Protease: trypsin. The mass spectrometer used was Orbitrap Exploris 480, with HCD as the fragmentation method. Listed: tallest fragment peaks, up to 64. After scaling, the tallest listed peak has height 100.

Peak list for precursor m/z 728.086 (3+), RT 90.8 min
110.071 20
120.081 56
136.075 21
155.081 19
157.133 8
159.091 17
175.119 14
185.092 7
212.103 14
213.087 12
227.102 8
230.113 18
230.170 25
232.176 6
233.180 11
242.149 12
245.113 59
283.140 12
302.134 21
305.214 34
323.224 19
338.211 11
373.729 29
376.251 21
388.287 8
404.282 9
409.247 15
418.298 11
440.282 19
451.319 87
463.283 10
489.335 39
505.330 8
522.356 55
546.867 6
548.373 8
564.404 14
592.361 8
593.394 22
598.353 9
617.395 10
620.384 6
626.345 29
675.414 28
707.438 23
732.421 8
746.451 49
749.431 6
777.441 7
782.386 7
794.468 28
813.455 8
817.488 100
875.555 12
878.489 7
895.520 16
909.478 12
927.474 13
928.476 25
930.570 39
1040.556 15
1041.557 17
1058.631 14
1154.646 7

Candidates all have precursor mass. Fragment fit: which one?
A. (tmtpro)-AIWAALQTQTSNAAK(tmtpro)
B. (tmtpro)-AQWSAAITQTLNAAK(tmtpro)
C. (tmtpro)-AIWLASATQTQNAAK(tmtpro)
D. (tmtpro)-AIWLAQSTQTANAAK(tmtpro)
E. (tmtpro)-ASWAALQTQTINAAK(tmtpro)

Pick A, (tmtpro)-AIWAALQTQTSNAAK(tmtpro).

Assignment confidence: confident
Labelled peaks:
m/z 817.488: b5
m/z 451.319: y1
m/z 522.356: y2
m/z 746.451: b4
m/z 489.335: b2
m/z 930.570: b6
m/z 305.214: cleaved tag
m/z 675.414: b3
m/z 794.468: y5
m/z 707.438: y4
m/z 593.394: y3
m/z 376.251: b1
m/z 230.113: internal QT
m/z 159.091: immonium W
m/z 895.520: y6
m/z 212.103: internal QT-H2O
m/z 1058.631: b7
m/z 242.149: internal LQ
m/z 505.330: y2-NH3
m/z 777.441: y5-NH3
m/z 878.489: y6-NH3